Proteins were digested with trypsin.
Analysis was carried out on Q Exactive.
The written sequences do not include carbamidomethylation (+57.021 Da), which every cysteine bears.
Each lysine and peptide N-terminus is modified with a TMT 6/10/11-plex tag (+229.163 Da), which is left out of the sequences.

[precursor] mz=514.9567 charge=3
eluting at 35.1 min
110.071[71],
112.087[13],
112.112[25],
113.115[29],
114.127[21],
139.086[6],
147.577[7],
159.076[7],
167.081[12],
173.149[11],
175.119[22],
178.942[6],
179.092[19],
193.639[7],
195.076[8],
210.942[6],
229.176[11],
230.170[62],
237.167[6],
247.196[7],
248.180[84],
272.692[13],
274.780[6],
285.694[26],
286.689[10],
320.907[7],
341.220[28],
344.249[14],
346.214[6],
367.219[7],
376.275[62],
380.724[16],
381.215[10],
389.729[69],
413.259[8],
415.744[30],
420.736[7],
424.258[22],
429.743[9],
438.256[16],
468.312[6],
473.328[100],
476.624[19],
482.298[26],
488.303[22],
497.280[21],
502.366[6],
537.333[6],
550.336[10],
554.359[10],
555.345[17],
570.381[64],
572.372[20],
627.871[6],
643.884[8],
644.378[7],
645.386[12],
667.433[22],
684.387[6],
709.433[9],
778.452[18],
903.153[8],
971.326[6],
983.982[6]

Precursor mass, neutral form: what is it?
Subtract 1.00728 from the m/z and multiply the result by 3: 1541.848 Da.

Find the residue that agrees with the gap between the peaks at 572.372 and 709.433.
Difference 137.061, in line with histidine (H) (residue mass 137.059).

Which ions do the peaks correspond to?
immonium H (110.071), immonium R-17 (112.087), b1(2+) (193.639), cleaved tag (230.170), y2(2+) (237.167), y3(2+) (285.694), b3(2+) (286.689), b4-18(2+) (346.214), y1 (376.275), b5-98(2+) (389.729), b6-98(2+) (438.256), b2-17 (468.312), y2 (473.328), prec-98(3+) (482.298), b3-18 (554.359), b3-17 (555.345), y3 (570.381), b3 (572.372), y4 (667.433), b4 (709.433), b5-98 (778.452)

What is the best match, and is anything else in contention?
RVSHS[Phospho]PPPK
Probability correct: 0.99

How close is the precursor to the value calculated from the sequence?
The calculated m/z comes out at 514.9568, for an error of -0.2 ppm.

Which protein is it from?
Serine/arginine repetitive matrix protein 1 (SRRM1, Q8IYB3), residues 634 to 642.

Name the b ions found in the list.
b1, b3 and b4.